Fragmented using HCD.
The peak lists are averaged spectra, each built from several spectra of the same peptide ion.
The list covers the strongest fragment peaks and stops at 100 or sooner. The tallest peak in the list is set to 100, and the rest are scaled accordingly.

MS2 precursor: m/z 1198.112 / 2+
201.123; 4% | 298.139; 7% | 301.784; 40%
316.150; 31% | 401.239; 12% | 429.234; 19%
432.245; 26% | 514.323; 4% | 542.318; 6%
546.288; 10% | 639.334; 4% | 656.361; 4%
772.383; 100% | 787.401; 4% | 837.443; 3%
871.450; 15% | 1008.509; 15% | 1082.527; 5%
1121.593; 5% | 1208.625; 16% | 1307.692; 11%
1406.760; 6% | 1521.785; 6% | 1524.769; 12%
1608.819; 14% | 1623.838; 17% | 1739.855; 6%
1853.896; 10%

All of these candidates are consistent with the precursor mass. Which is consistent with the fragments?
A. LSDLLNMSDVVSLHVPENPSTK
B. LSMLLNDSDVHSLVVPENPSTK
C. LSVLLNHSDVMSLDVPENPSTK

The answer is A. b and y ions with a match: 21 for A, 12 for B and 7 for C.

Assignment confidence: confident, 99%
Labelled peaks: 772.38 (y7); 316.15 (b3); 432.25 (y4); 429.23 (b4); 1623.84 (b15); 1208.63 (y11); 1008.51 (y9); 871.45 (y8); 1608.82 (y15); 1524.77 (b14); 401.24 (a4); 1307.69 (y12); 546.29 (y5); 1853.90 (y17); 298.14 (b3-18); 1521.79 (y14); 1739.86 (y16); 542.32 (b5); 1406.76 (y13); 1121.59 (y10); 656.36 (b6); 787.40 (b7); 514.32 (a5); 639.33 (b6-17); 201.12 (b2)